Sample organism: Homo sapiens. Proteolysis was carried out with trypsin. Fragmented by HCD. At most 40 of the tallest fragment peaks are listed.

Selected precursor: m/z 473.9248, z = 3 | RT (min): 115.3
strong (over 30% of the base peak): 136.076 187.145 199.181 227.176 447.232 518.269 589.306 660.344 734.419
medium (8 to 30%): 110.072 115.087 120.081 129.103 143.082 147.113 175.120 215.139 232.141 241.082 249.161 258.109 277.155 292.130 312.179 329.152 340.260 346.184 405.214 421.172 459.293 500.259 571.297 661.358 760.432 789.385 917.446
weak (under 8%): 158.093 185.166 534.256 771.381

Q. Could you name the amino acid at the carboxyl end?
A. R, arginine.

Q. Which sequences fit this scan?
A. LILYQEAAATNGR (confidence 99%)

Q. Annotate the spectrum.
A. [(175.120, "y1"), (232.141, "y2"), (346.184, "y3"), (447.232, "y4"), (518.269, "y5"), (589.306, "y6"), (660.344, "y7"), (789.385, "y8"), (917.446, "y9"), (227.176, "b2"), (340.260, "b3"), (760.432, "b6"), (158.093, "y1-NH3"), (500.259, "y5-H2O"), (571.297, "y6-H2O"), (771.381, "y8-H2O"), (199.181, "a2"), (115.087, "int(AA-CO)"), (143.082, "int(AA)"), (249.161, "int(LY-CO)"), (258.109, "int(QE)"), (277.155, "int(LY)"), (292.130, "int(YQ)"), (405.214, "int(LYQ)"), (421.172, "int(YQE)"), (534.256, "int(LYQE)"), (136.076, "Y immonium")]

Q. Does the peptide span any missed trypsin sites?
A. None present.